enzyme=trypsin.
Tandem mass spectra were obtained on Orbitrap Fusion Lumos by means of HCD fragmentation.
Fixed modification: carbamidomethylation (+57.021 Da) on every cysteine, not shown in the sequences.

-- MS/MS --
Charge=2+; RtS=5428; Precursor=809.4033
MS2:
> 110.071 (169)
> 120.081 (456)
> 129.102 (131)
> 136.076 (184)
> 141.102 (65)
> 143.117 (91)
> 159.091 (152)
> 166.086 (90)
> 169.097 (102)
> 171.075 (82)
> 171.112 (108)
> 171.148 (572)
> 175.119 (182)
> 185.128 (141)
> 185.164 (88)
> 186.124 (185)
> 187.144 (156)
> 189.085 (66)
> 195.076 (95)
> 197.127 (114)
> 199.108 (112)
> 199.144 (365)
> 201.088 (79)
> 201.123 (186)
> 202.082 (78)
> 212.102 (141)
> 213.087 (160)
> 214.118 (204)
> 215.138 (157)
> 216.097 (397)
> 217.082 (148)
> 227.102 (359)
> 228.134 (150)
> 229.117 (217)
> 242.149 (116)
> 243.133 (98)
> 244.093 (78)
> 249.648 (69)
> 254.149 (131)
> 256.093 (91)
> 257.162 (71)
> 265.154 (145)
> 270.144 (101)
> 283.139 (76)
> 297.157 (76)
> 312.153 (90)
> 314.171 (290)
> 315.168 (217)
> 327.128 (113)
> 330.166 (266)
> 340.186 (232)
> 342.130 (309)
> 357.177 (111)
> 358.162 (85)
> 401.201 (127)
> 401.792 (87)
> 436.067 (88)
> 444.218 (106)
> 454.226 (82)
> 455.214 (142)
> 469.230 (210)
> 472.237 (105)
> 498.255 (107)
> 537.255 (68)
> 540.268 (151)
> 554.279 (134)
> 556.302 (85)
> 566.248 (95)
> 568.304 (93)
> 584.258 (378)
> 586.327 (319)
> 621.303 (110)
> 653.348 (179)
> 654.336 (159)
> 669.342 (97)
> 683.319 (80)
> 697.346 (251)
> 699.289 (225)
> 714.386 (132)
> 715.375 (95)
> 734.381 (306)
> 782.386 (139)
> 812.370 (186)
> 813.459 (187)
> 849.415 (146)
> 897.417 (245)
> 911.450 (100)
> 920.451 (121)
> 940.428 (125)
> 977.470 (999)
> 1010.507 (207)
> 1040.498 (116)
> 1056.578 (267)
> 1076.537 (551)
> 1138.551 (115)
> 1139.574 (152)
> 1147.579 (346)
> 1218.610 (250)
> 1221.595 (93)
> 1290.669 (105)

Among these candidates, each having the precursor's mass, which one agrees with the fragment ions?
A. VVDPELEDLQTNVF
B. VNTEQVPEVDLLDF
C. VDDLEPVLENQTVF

VVDPELEDLQTNVF, candidate A. b and y ions matched: 10 for A, 4 for B and 3 for C.

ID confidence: very high
Peak identities:
120.081,F immonium
166.086,y(1)
171.148,a(2)
199.144,b(2)
265.154,y(2)
314.171,b(3)
540.268,b(5)
653.348,b(6)
782.386,b(7)
897.417,b(8)
1010.507,b(9)
1138.551,b(10)
1221.595,b(11)-H2O
Further peaks fit a co-eluting peptide: TDLAAAVGADLSVMER (2+, m/z 809.91): y(1) 175.119, b(2) 217.082, b(3) 330.166, b(4) 401.201, b(5) 472.237, y(5) 621.303, y(6) 734.381, y(7) 849.415, y(8) 920.451, y(9) 977.470, y(10) 1076.537, y(11) 1147.579, y(12) 1218.610